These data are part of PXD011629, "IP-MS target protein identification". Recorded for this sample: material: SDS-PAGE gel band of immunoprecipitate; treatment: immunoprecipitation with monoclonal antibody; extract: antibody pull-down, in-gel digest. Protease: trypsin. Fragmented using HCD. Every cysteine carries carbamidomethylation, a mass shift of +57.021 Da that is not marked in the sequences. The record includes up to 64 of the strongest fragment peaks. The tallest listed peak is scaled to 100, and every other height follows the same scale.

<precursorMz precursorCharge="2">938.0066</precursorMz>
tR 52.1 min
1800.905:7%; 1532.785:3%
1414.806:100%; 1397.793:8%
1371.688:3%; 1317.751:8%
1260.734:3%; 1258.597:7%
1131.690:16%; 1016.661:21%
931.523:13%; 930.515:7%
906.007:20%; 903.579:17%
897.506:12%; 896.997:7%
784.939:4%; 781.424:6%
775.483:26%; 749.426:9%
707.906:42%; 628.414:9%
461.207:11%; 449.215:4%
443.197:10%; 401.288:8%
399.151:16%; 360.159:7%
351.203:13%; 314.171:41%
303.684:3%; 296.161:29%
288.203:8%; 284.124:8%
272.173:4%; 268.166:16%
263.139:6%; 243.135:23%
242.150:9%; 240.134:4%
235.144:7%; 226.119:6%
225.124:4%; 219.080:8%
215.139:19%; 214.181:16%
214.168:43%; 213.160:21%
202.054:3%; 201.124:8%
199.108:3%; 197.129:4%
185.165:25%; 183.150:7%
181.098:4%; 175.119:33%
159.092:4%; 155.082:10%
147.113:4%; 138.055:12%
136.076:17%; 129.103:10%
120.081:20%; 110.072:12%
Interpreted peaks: 120.081 immonium F, 155.082 internal PG, 175.119 y1, 215.139 a2, 219.080 internal AM[Oxidation], 225.124 b2-H2O, 243.135 b2, 284.124 internal PGE, 288.203 y2, 296.161 b3-H2O, 314.171 b3, 399.151 internal PGED, 401.288 y3, 443.197 b4-H2O, 461.207 b4, 628.414 y5, 707.906 y12²⁺, 749.426 y13-CH4SO²⁺, 775.483 y6, 781.424 y13²⁺, 903.579 y7, 906.007 p-CH4SO²⁺, 1016.661 y8, 1131.690 y9, 1260.734 y10, 1317.751 y11, 1414.806 y12
Sequence: ELAM[Oxidation]PGEDLKFNLILR (0.99)
Molecular formula: C84H139N21O25S
Calculated mass: 1873.9972 Da
Mass error: +0.8 ppm
Explained intensity: 60%
Bonds covered: 13 of 15
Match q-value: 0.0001
Source protein: Elongation factor Tu, mitochondrial (TUFM, P49411)
Neutral mass: 1873.999 Da
Residues the ladder does not order: E1-L2, N12-L13